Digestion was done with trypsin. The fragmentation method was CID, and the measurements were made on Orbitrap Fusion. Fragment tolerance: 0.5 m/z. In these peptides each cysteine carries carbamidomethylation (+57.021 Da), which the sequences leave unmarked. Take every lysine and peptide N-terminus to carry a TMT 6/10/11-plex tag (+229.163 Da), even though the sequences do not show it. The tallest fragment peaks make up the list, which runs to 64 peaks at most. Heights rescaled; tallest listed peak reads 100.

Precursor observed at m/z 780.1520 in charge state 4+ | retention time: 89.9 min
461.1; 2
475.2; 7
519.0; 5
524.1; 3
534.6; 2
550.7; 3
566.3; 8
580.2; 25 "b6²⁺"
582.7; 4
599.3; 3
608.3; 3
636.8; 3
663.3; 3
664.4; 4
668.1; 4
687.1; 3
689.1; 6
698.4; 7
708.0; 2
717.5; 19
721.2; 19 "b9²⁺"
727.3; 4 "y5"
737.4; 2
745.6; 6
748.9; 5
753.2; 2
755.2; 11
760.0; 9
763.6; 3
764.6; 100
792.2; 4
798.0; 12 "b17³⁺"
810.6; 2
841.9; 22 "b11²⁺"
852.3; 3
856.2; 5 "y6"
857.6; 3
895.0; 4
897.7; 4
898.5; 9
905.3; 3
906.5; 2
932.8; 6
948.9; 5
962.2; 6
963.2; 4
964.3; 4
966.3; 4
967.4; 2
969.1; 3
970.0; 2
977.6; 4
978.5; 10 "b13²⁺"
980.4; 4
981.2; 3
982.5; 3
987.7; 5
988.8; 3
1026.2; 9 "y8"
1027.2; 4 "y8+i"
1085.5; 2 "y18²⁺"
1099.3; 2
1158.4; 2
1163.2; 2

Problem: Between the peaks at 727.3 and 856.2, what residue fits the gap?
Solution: The gap amounts to 128.9; the matching residue is glutamate (E) at residue mass 129.0.

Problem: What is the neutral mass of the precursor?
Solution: The expression (m/z − 1.00728) × 4 evaluates to 3116.579 Da.

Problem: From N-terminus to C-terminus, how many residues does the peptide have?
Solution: Number of residues: 22.

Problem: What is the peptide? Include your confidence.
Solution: SNCKPIPANLQLCHGIEYQNM[Oxidation]R [0.99]

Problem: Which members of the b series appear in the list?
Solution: b6, b9, b11, b13 and b17.